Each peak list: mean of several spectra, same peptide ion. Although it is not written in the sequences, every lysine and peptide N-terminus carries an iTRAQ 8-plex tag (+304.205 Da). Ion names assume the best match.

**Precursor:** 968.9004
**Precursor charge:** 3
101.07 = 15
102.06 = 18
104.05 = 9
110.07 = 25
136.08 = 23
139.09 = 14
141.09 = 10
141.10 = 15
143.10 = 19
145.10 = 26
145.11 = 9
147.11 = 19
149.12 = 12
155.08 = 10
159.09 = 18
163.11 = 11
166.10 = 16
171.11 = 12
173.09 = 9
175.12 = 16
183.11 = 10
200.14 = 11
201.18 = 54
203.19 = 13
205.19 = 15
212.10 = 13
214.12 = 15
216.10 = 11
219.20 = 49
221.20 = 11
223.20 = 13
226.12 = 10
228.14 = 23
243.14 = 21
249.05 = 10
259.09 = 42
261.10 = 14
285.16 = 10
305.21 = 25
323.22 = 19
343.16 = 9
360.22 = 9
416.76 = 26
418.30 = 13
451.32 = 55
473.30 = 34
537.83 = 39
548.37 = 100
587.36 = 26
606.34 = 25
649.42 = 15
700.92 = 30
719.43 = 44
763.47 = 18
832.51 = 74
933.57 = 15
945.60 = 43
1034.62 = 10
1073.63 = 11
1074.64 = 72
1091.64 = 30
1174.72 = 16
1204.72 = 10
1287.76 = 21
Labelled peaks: 451.32 [y(1)] | 548.37 [y(2)] | 649.42 [y(3)] | 763.47 [y(4)] | 933.57 [y(6)] | 1034.62 [y(7)] | 1091.64 [y(8)] | 1204.72 [y(9)] | 606.34 [b(3)] | 719.43 [b(4)] | 832.51 [b(5)] | 945.60 [b(6)] | 1074.64 [b(7)] | 1287.76 [b(9)] | 1073.63 [y(8)-H2O] | 145.10 [internal AT-CO] | 155.08 [internal AT-H2O] | 171.11 [internal LG] | 173.09 [internal AT] | 200.14 [internal NL-CO] | 214.12 [internal VN] | 216.10 [internal NT] | 228.14 [internal NL] | 243.14 [internal EL] | 285.16 [internal NLG] | 343.16 [internal EVN] | 102.06 [imm(E)] | 305.21 [cleaved tag]
First choice: TAELLLEVNLGATAIGTGLNTPK - very high
Chemical formula: C115[13C]14H222N32[15N]2O40 | Calculated monoisotopic mass: 2903.6793 Da | Intensity explained: 51% | Stretches of unproven order: T1-E3, V8-N9, L10-A14, G18-L19

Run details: Source species: Escherichia coli. The spectra were recorded with HCD fragmentation.